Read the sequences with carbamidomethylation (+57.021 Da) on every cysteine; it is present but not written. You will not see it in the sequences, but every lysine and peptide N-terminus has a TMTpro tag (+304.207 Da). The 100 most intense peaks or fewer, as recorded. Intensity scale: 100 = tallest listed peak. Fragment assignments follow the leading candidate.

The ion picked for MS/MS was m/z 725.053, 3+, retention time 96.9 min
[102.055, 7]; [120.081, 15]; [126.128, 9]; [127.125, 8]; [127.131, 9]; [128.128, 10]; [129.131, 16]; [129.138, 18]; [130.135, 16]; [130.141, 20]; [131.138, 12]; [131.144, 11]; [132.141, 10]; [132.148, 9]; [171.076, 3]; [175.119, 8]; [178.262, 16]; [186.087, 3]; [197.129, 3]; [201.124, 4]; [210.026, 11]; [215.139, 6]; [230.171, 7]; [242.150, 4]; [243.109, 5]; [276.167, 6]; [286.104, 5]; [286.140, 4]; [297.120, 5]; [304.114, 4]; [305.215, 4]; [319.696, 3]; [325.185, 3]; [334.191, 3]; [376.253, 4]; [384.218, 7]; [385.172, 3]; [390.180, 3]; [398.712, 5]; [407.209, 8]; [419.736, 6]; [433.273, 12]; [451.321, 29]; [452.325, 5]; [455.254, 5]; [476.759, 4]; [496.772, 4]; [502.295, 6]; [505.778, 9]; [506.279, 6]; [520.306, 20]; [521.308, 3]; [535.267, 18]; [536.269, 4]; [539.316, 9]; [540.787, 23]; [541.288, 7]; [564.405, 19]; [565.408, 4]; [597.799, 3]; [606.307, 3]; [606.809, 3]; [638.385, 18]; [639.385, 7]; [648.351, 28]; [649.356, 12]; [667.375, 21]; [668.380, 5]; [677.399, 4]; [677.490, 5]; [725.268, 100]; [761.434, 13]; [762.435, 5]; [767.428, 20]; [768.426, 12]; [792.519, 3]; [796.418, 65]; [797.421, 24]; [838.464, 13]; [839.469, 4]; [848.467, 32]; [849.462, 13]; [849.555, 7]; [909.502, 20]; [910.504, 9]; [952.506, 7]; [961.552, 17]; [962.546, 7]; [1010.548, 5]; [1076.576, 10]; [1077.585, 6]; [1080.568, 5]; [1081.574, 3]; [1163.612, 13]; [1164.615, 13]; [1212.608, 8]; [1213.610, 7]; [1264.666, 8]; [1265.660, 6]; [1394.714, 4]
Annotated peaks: [(102.06, "immonium E"), (120.08, "immonium F"), (126.13, "tag reporter"), (127.13, "tag reporter"), (127.13, "tag reporter"), (128.13, "tag reporter"), (129.13, "tag reporter"), (129.14, "tag reporter"), (130.14, "tag reporter"), (130.14, "tag reporter"), (131.14, "tag reporter"), (131.14, "tag reporter"), (132.14, "tag reporter"), (132.15, "tag reporter"), (175.12, "y1"), (197.13, "LT-18 internal"), (201.12, "LS internal"), (215.14, "LT internal"), (242.15, "LQ internal"), (276.17, "y2"), (286.10, "TSD-18 internal"), (304.11, "TSD internal"), (305.22, "tag ion"), (390.18, "y3-17"), (407.21, "y3"), (433.27, "b1"), (502.30, "b2-18"), (520.31, "b2"), (521.31, "b2 M+1"), (535.27, "y4"), (536.27, "y4 M+1"), (648.35, "y5"), (649.36, "y5 M+1"), (667.38, "b3"), (668.38, "b3 M+1"), (761.43, "y6"), (762.44, "y6 M+1"), (768.43, "a4"), (796.42, "b4"), (797.42, "b4 M+1"), (848.47, "y7"), (909.50, "b5"), (910.50, "b5 M+1"), (961.55, "y8"), (962.55, "y8 M+1"), (1010.55, "b6"), (1076.58, "y9"), (1077.59, "y9 M+1"), (1163.61, "y10"), (1164.62, "y10 M+1"), (1212.61, "b8"), (1213.61, "b8 M+1"), (1264.67, "y11"), (1265.66, "y11 M+1"), (1394.71, "b10-18")]
Sequence: QSFELTSDLSILQMTR
P(correct): 0.99
PTMs: only the fixed ones
Theoretical neutral mass: 2172.1421 Da
Explained intensity: 60%
Bonds covered: 15 of 15
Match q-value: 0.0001
From protein: Sarcolemmal membrane-associated protein (Slmap, Q3URD3)
Taxon: Mus musculus
Neutral mass: 2172.137 Da
Stretches of unproven order: none
Likely co-fragmented peptide: AYVEANQMLGDLIK, charge 3, m/z 725.08; its peaks: y1 451.32, b2 539.32, y2 564.41, b3 638.39, y3 677.49, b4 767.43, y4 792.52, b5 838.46, b6 952.51, b7 1080.57

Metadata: Sampled organism(s): Mus musculus. Sample details: material: heart. The protease here was trypsin. Setup: Orbitrap Fusion Lumos, HCD.